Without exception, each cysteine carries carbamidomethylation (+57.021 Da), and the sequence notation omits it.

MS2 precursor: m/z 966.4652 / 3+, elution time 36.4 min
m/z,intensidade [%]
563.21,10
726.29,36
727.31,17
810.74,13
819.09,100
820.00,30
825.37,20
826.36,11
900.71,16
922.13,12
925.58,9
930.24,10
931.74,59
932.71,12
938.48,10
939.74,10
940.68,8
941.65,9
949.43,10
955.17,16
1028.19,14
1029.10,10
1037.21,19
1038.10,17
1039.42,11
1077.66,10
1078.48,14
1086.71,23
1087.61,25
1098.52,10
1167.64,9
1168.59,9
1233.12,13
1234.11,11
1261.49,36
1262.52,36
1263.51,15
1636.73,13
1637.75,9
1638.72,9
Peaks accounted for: y5 at 563.21, y6 +Y at 726.29, y7 +V at 825.37, y8 +L at 938.48, y9 +T at 1039.42, y10 +Q at 1167.64, y15 at 1636.73, y15^2 at 819.09, y16^2 +Y at 900.71, b9 at 1098.52, b10 +Y at 1261.49, b16^2 at 930.24, b18^2 +TL at 1037.21, b19^2 +V at 1086.71, b19-H2O^2 at 1077.66, y6 isotope at 727.31, y7 isotope at 826.36, b10 isotope at 1262.52, y15 isotope at 1637.75
Suggested sequence: IDLHIMNNFYPAGDEQTLVYETTGR (confidence 0.90)
PTMs: none
Molecular formula: C128H193N33O42S
Calculated monoisotopic mass: 2896.3702 Da
Error: +1.2 ppm
Share of listed intensity explained: 55%
Backbone bonds with an ion: 8 of 24
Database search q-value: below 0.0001
Stretches of unproven order: I1-F9, P11-E15, E21-R25

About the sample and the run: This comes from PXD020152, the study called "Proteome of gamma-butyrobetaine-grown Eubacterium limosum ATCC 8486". organism=Eubacterium limosum. Conditions of this sample: strain: ATCC 8486; genome: CP019962.1; material: cells; treatment: gamma-butyrobetaine as growth substrate; dose: 50 mM; medium: defined anaerobic low salt medium. Digestion enzyme: trypsin. What were the spectra measured on? Orbitrap Fusion. MS2 resolution: low (0.5 m/z tolerance).